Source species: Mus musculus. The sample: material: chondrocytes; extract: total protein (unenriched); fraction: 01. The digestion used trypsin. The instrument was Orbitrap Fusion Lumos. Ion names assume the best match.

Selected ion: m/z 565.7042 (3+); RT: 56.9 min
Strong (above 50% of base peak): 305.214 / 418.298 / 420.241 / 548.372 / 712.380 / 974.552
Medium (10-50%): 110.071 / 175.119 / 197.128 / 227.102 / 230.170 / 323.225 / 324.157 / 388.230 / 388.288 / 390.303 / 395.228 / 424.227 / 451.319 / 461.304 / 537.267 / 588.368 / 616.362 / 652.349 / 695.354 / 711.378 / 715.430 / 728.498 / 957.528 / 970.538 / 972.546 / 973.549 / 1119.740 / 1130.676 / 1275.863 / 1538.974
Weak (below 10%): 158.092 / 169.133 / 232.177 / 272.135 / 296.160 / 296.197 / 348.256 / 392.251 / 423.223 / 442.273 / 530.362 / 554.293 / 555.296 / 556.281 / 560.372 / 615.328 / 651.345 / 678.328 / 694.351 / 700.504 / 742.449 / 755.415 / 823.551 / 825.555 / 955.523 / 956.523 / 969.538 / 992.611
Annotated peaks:
mz,ion
451.32,y1 +K(tmtpro)
548.37,y2 +P
1275.86,y6
420.24,b1 +(tmtpro)-D
616.36,b3 +PV
715.43,b4 +V
530.36,y2-H2O
588.37,a3
296.20,internal PVV
728.50,internal PVVK(tmtpro)
825.56,internal PVVK(tmtpro)P
305.21,whole tag
Best match: (tmtpro)-DPVVK(tmtpro)PK(tmtpro)
Assignment confidence: almost certain
Close rivals: none in contention
PTMs: a TMTpro tag on the N-terminus, a TMTpro tag on K5 and a TMTpro tag on K7
Precursor error: -0.3 ppm
Bonds covered: 5 of 6
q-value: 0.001
Species: Mus musculus
Neutral mass: 1694.091 Da
Residues whose order the peaks leave open: P2-V3